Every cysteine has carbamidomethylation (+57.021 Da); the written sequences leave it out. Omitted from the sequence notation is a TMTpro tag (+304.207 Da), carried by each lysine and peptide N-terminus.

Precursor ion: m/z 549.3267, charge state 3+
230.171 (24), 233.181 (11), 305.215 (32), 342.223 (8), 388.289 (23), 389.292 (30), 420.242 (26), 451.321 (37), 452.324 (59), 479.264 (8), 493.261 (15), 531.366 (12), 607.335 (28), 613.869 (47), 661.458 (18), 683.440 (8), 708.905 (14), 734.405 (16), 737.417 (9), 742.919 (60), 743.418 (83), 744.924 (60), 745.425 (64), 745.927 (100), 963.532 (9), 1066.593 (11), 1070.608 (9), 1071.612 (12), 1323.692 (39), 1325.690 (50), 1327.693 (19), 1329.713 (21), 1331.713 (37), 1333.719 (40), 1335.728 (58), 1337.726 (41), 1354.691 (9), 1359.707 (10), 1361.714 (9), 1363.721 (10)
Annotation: no assignments
Rank 1: unknown
Neutral mass: 1644.958 Da

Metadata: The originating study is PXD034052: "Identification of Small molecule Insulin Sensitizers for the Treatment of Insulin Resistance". Origin (species): Mus musculus. Reduction, alkylation, SP3 cleanup, trypsin/Lys-C digestion, TMTpro-16plex labelling, pooling, basic pH reverse-phase fractionation (24 fractions, 12 analysed), stage-tip desalting, LC-MS/MS on Orbitrap Eclipse. Sample conditions: multiplex: pooled TMTpro-16plex channels of mixed experimental conditions. Protease used: trypsin. Run on Orbitrap Eclipse, fragmented with HCD.